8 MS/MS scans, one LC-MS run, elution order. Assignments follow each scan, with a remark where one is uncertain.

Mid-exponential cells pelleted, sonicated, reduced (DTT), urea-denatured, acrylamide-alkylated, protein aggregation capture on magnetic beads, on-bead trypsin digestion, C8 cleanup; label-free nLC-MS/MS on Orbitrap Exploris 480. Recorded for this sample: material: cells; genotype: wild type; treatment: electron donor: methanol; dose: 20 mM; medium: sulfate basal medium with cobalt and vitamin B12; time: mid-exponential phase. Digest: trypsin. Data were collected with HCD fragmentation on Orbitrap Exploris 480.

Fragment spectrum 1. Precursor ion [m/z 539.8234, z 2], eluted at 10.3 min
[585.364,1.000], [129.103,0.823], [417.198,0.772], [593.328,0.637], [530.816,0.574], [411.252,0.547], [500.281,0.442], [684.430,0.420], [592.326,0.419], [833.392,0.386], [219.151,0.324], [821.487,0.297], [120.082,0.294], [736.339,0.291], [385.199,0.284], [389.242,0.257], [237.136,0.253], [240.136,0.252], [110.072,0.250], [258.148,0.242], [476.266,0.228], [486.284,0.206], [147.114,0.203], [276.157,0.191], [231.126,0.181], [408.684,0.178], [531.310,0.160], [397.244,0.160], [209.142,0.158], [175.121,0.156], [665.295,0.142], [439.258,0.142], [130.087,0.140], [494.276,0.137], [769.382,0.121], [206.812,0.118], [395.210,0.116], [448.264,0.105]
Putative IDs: {"EKHVPVIEK": "90%"}
Matched peaks: y1+ +K (147.114), y2+ +E (276.157), y3+ +I (389.242), y5+ +PV (585.364), y6+ +V (684.430), y7+ +H (821.487), y7++ (411.252), b2+ +EK (258.148), b3+ +H (395.210), b4+ +V (494.276), y1-H2O+ (129.103), y1-NH3+ (130.087), b2-H2O+ (240.136), b4-H2O+ (476.266), precursor-H2O++ (530.816), precursor-NH3++ (531.310), HV-CO internal (209.142), HV internal (237.136), PVIE internal (439.258), imm(H) (110.072)

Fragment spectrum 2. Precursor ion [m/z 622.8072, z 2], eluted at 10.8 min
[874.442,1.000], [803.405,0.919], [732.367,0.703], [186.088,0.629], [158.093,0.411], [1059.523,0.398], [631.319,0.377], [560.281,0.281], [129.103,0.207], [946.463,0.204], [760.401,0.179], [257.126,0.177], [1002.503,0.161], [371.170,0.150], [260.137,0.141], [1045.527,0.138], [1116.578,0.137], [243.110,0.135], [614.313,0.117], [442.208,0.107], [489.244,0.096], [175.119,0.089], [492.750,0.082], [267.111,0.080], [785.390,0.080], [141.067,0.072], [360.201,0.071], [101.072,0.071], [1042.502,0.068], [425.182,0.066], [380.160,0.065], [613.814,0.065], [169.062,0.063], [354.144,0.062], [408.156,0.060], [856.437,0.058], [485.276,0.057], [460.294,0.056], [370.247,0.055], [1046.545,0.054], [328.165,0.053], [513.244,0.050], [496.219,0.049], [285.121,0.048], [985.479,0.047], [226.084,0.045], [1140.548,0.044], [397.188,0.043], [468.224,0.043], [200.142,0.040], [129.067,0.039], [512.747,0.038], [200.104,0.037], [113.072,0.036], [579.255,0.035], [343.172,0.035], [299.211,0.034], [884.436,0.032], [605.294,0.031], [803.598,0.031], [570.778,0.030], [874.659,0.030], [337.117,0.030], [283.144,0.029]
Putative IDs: {"NAGQAATAAENAR": "99%"}
Source protein: Methyl-accepting chemotaxis protein (C3Y92_15340, A0A4P6HSY1)
Matched peaks: y1+ +R (175.119), y3+ +NA (360.201), y4+ +E (489.244), y5+ +A (560.281), y6+ +A (631.319), y7+ +T (732.367), y8+ +A (803.405), y9+ +A (874.442), y10+ +Q (1002.503), y11+ +G (1059.523), b2+ +NA (186.088), b3+ +G (243.110), b4+ +Q (371.170), b5+ +A (442.208), b6+ +A (513.244), y3-NH3+ (343.172), y8-H2O+ (785.390), y9-H2O+ (856.437), y10-NH3+ (985.479), y10-H2O++ (492.750), y11-NH3+ (1042.502), b2-NH3+ (169.062), b3-NH3+ (226.084), b4-NH3+ (354.144), b5-NH3+ (425.182), b6-NH3+ (496.219), a2+ (158.093), AG internal (129.067), QA internal (200.104), AGQ internal (257.126), AGQA internal (328.165), imm(Q) (101.072)

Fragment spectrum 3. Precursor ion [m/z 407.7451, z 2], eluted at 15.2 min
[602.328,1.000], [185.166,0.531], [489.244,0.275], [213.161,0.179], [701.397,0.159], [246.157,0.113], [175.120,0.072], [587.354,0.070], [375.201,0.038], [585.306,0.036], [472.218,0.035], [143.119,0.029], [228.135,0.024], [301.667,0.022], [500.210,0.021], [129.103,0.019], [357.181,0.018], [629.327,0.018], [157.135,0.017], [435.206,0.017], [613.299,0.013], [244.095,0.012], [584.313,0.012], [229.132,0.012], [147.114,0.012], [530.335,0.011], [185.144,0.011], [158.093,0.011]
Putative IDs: {"LVINEAR": "99%"}
Source protein: Acyl-CoA synthetase (C3Y92_09500, A0A4P6HLJ4)
Matched peaks: y1+ +R (175.120), y2+ +A (246.157), y3+ +E (375.201), y4+ +N (489.244), y5+ +I (602.328), y5++ (301.667), y6+ +V (701.397), b2+ +LV (213.161), y1-NH3+ (158.093), y2-NH3+ (229.132), y4-NH3+ (472.218), y5-H2O+ (584.313), y5-NH3+ (585.306), a2+ (185.166), IN internal (228.135), NE internal (244.095), INE internal (357.181)

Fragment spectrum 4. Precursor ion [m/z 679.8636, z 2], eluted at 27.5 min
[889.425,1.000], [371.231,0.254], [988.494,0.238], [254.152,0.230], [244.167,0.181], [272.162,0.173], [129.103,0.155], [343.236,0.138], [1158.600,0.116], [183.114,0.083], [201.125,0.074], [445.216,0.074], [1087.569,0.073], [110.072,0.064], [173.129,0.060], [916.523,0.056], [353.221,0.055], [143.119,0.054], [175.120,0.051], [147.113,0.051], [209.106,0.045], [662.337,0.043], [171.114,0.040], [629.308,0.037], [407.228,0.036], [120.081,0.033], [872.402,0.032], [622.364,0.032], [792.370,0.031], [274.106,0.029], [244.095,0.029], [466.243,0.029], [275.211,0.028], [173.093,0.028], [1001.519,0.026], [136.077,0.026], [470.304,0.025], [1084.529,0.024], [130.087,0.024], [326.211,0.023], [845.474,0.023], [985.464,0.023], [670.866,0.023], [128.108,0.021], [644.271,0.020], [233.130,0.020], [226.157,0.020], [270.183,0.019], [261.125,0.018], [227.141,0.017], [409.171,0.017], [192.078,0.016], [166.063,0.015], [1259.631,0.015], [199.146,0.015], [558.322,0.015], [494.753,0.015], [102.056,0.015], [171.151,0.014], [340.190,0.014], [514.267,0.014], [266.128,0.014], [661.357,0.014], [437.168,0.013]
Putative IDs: {"VTAVVPYYGYAR": "99%"}
Source protein: Ribose-phosphate pyrophosphokinase (prs, A0A4V0YQP3)
Matched peaks: y1+ +R (175.120), y4+ +GYA (466.243), y5+ +Y (629.308), y6+ +Y (792.370), y7+ +P (889.425), y7++ (445.216), y8+ +V (988.494), y8++ (494.753), y9+ +V (1087.569), y10+ +A (1158.600), b2+ +VT (201.125), b3+ +A (272.162), b4+ +V (371.231), b5+ +V (470.304), y7-NH3+ (872.402), b2-H2O+ (183.114), b3-H2O+ (254.152), b4-H2O+ (353.221), a2+ (173.129), a3+ (244.167), a4+ (343.236), AV-CO internal (143.119), AV internal (171.114), VV-CO internal (171.151), TA internal (173.093), VV internal (199.146), PY-CO internal (233.130), PY internal (261.125), AVV internal (270.183), PYYGY internal (644.271), imm(Y) (136.077)

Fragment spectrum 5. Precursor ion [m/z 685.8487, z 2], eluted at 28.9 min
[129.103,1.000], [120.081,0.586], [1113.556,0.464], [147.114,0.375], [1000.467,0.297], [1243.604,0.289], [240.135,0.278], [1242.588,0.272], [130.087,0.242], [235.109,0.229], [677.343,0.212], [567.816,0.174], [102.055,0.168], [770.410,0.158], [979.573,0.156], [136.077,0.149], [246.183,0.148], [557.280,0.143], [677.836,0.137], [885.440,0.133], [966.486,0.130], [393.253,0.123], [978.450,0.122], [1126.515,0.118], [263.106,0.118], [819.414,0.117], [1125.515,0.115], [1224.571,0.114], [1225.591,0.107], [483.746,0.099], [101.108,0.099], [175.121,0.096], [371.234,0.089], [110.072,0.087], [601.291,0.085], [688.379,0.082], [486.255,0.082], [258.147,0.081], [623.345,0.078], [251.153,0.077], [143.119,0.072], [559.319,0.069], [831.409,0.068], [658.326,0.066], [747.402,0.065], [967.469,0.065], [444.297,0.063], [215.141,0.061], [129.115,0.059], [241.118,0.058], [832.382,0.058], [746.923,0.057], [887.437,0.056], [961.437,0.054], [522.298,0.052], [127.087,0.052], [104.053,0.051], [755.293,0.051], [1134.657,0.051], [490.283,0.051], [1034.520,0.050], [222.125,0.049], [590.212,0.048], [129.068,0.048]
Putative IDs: {"KEIDDFTEFVK": "99%"}
Source protein: Aspartate--tRNA(Asp/Asn) ligase (aspS, A0A4P6HGZ5)
Matched peaks: y1+ +K (147.114), y2+ +V (246.183), y3+ +F (393.253), y4+ +E (522.298), y5+ +T (623.345), y6+ +F (770.410), y7+ +D (885.440), y8+ +D (1000.467), y9+ +I (1113.556), y9++ (557.280), y10+ +E (1242.588), b2+ +KE (258.147), b3+ +I (371.234), b4+ +D (486.255), b5+ +D (601.291), b8+ +FTE (978.450), b9+ +F (1125.515), b10+ +V (1224.571), y1-H2O+ (129.103), y1-NH3+ (130.087), b2-H2O+ (240.135), b2-NH3+ (241.118), b7-NH3+ (832.382), a1+ (101.108), precursor-NH3++ (677.343), DF-CO internal (235.109), DF internal (263.106), imm(E) (102.055), imm(F) (120.081), b9+ iso1 (1126.515)

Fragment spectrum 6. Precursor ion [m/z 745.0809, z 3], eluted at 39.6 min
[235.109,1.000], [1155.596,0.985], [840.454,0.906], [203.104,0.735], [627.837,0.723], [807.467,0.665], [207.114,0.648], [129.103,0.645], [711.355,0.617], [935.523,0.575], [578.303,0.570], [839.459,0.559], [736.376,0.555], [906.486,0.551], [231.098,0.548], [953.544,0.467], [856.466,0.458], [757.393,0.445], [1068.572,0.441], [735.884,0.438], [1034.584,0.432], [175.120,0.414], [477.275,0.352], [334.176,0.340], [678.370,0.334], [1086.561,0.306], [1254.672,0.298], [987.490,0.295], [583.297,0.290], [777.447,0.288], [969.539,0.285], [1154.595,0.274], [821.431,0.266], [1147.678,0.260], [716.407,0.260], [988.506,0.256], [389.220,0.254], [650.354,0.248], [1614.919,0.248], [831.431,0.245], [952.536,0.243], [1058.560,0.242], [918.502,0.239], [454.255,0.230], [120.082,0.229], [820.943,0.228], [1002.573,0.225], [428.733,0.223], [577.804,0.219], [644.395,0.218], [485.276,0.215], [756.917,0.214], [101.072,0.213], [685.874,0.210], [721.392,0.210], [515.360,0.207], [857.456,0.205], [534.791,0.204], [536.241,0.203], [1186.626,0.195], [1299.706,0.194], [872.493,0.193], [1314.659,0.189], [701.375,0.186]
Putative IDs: {"TEPYKPGDVVLVQYELAALK": "99%"}
Source protein: Aminopeptidase (C3Y92_09925, A0A4P6HLP9)
Matched peaks: y5+ (515.360), y6+ +E (644.395), y7+ +Y (807.467), y8+ +Q (935.523), y9+ +V (1034.584), y10+ +L (1147.678), y15+ (1614.919), y17++ +YK (953.544), b2+ +TE (231.098), b9+ (987.490), b10+ +V (1086.561), y1-H2O+ (129.103), y8-NH3+ (918.502), a2+ (203.104), PYK internal (389.220), imm(Q) (101.072)
Looks chimeric with: LRGFGFVEMDDAGAAAAIQNLDGKELGGR, charge 4, m/z 745.38; its peaks: y1+ (175.120), y7+ (716.407), b7+ (777.447), y8+ (831.431), b8+ (906.486), y10+ (1058.560), y11+ (1186.626), y12+ (1299.706)

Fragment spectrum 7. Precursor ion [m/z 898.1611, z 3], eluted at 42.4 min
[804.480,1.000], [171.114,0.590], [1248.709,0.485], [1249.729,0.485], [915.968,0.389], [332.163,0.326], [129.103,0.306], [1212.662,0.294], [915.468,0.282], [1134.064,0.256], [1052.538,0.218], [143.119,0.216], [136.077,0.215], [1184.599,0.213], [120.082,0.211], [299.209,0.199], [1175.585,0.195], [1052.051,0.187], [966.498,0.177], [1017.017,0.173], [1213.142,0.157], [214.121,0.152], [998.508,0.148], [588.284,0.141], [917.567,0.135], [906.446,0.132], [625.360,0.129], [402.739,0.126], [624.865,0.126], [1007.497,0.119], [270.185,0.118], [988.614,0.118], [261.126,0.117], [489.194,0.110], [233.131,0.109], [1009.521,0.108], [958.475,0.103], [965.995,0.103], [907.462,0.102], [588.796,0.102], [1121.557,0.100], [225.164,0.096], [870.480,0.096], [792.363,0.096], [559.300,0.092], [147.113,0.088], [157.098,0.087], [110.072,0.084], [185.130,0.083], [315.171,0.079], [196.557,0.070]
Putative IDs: {"VAVPFDEVGFLAQAPYALPPAHGVVK": "60%"}
Matched peaks: y1+ +K (147.113), y8+ (804.480), y8++ (402.739), y9+ +L (917.567), y10+ +A (988.614), y12+ +PY (1248.709), y12++ (624.865), b2+ +VA (171.114), b3+ +V (270.185), y1-H2O+ (129.103), a2+ (143.119), APY internal (332.163), PPAHGV internal (559.300), imm(H) (110.072), imm(F) (120.082), imm(Y) (136.077)

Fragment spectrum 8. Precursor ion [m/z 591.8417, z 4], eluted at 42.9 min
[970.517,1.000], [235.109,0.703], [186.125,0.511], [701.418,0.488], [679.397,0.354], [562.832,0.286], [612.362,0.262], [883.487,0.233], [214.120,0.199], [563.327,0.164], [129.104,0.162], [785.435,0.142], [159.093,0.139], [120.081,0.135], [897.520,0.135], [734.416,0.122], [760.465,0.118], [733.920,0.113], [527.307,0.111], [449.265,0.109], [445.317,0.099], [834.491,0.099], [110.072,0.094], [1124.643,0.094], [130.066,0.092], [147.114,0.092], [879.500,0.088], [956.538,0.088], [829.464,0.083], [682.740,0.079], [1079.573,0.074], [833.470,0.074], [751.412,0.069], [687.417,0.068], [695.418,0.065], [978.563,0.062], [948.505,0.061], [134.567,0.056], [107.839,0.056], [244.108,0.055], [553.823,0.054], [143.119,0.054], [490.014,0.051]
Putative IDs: {"DFGVRPLIGWVAGVHLSDLGKK": "90%"}
Source protein: Uncharacterized protein (C3Y92_01315, A0A4P6HLI5)
Matched peaks: y1+ +K (147.114), y4+ +LGK (445.317), y7+ +LSD (760.465), y8+ +H (897.520), y8++ (449.265), y10++ +GV (527.307), y11+ +A (1124.643), y11++ (562.832), y12++ +V (612.362), y14++ +GW (733.920), y20+++ (701.418), b7+ (785.435), b14++ (734.416), y1-H2O+ (129.104), y8-H2O+ (879.500), y11-H2O++ (553.823), a2+ (235.109), GK internal (186.125), GW internal (244.108), imm(H) (110.072), imm(F) (120.081), imm(W) (159.093)